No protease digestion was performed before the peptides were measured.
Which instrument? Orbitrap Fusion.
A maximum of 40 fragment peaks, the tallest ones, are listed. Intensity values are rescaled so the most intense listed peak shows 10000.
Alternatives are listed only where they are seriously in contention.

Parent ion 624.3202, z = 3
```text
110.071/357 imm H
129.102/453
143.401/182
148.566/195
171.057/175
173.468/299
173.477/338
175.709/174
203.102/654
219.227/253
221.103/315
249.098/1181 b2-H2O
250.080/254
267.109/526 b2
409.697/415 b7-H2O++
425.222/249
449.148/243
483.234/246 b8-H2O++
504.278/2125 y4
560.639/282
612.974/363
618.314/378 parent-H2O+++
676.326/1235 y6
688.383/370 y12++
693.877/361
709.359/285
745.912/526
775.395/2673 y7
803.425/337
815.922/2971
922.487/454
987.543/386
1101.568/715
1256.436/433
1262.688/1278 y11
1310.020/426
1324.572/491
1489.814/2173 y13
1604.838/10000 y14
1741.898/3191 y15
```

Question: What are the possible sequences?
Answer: EHDNIARFIVGDERVT
How sure: almost certain, 99%
Also possible: -

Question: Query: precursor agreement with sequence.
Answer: +2.9 ppm, based on a calculated m/z of 624.3184.

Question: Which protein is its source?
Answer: Bone morphogenetic protein receptor type-2 (BMPR2, Q13873), residues 253 to 268.